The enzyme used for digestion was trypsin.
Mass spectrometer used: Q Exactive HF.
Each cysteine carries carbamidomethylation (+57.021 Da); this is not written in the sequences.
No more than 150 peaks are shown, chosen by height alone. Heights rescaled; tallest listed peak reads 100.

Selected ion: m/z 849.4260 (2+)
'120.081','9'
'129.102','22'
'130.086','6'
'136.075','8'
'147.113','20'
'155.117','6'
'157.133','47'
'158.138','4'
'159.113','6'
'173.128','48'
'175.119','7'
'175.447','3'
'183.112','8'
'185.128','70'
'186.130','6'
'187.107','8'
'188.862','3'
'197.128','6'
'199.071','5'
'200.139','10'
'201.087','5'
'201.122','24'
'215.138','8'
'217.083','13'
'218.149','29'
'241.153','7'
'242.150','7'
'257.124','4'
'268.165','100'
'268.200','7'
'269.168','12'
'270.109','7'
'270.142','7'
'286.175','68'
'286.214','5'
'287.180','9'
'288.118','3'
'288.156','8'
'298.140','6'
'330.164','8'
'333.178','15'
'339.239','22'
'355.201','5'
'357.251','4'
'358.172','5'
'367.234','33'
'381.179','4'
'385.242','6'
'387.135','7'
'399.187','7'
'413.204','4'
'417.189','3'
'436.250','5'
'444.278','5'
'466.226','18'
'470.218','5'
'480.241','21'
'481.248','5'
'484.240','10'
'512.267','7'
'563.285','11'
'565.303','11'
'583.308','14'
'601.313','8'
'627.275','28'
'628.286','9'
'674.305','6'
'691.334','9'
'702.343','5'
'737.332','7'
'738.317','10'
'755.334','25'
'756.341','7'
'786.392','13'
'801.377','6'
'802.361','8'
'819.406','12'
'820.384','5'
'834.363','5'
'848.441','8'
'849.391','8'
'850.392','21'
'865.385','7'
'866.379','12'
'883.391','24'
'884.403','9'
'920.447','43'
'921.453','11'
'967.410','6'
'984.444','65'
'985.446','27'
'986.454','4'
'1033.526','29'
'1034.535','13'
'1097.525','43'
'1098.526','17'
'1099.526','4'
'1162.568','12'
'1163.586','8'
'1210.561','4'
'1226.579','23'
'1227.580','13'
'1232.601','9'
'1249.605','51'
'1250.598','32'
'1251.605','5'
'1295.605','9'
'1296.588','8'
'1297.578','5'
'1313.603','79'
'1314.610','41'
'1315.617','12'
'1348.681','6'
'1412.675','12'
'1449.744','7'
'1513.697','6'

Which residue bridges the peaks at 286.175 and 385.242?
Gap of 99.067 observed, consistent with residue mass 99.068 for valine (V).

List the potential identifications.
ALTVSELTQQM[+15.9949]FDAK
Reliability: confident, 99%
Close rivals: none

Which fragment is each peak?
147.113 y1, 218.149 y2, 333.178 y3, 480.241 y4, 627.275 y5, 755.334 y6, 883.391 y7, 984.444 y8, 1097.525 y9, 1226.579 y10, 1313.603 y11, 1412.675 y12, 1513.697 y13, 185.128 b2, 286.175 b3, 385.242 b4, 601.313 b6, 129.102 y1-H2O, 130.086 y1-NH3, 200.139 y2-H2O, 201.122 y2-NH3, 691.334 y6-CH4SO, 737.332 y6-H2O, 738.317 y6-NH3, 865.385 y7-H2O, 866.379 y7-NH3, 920.447 y8-CH4SO, 967.410 y8-NH3, 1033.526 y9-CH4SO, 1162.568 y10-CH4SO, 1249.605 y11-CH4SO, 1295.605 y11-H2O, 1296.588 y11-NH3, 268.165 b3-H2O, 367.234 b4-H2O, 583.308 b6-H2O, 157.133 a2, 159.113 int. VS-CO, 187.107 int. VS, 197.128 int. LT-H2O, 199.071 int. SE-H2O, 215.138 int. LT, 217.083 int. SE, 257.124 int. QQ, 270.142 int. TVS-H2O, 288.156 int. TVS, 330.164 int. SEL, 358.172 int. TQQ, 120.081 Imm-F, 158.138 a2 isotope, 186.130 b2 isotope, 269.168 b3-H2O isotope, 287.180 b3 isotope, 481.248 y4 isotope, 756.341 y6 isotope, 921.453 y8-CH4SO isotope, 985.446 y8 isotope, 986.454 y8 2nd isotope, 1034.535 y9-CH4SO isotope, 1098.526 y9 isotope, 1099.526 y9 2nd isotope, 1227.580 y10 isotope, 1250.598 y11-CH4SO isotope, 1251.605 y11-CH4SO 2nd isotope, 1314.610 y11 isotope, 1315.617 y11 2nd isotope

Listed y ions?
y1, y2, y3, y4, y5, y6, y7, y8, y9, y10, y11, y12 and y13.

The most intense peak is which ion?
The signal at m/z 268.165 is annotated b3-H2O: the first 3 residues (ALT), charge 1+ after loss of water.

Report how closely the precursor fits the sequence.
The theoretical m/z is 849.4244, which gives an error of +1.9 ppm.

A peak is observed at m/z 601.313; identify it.
For m/z 601.313, the assignment is b6: the first 6 residues (ALTVSE), charge 1+.